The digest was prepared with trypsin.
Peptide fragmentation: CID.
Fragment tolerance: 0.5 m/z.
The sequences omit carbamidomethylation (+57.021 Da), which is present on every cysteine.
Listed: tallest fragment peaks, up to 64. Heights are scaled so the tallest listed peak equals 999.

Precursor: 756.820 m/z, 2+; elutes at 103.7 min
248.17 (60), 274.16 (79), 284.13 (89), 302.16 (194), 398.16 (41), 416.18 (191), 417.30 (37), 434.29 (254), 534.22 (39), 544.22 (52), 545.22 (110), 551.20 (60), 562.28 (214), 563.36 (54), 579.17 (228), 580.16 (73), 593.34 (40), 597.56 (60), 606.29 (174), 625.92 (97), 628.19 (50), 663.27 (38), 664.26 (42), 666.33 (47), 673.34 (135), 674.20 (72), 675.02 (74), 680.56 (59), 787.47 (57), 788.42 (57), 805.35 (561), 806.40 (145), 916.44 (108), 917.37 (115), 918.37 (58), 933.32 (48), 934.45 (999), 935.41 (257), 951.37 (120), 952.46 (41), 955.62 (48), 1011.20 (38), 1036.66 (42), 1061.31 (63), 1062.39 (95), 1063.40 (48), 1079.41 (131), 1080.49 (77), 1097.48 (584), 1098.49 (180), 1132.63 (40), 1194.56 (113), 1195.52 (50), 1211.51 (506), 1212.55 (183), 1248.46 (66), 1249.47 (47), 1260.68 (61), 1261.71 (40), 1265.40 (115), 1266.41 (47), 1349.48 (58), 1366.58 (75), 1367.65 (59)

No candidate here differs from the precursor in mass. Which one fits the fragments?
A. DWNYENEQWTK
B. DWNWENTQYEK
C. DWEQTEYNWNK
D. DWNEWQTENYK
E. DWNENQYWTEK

A.

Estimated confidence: very strong, 99%
Marked peaks: y2 at 248.17, a2 at 274.16, b2-H2O at 284.13, b2 at 302.16, b3-H2O at 398.16, b3 at 416.18, y3 at 434.29, y4-H2O at 544.22, y4-NH3 at 545.22, a4 at 551.20, y4 at 562.28, y4 iso1 at 563.36, b4 at 579.17, b4 iso1 at 580.16, y9^2 at 606.29, y5-H2O at 673.34, y5-H2O iso1 at 674.20, y6-H2O at 787.47, y6-NH3 at 788.42, y6 at 805.35, y6 iso1 at 806.40, y7-H2O at 916.44, y7-NH3 at 917.37, y7-NH3 iso1 at 918.37, b7-H2O at 933.32, y7 at 934.45, y7 iso1 at 935.41, b7 at 951.37, b7 iso1 at 952.46, b8-H2O at 1061.31, b8-NH3 at 1062.39, b8-NH3 iso1 at 1063.40, b8 at 1079.41, y8 at 1097.48, y8 iso1 at 1098.49, y9-NH3 at 1194.56, y9-NH3 iso1 at 1195.52, y9 at 1211.51, y9 iso1 at 1212.55, b9-NH3 at 1248.46, b9-NH3 iso1 at 1249.47, b9 at 1265.40, b9 iso1 at 1266.41, b10-NH3 at 1349.48, b10 at 1366.58, b10 iso1 at 1367.65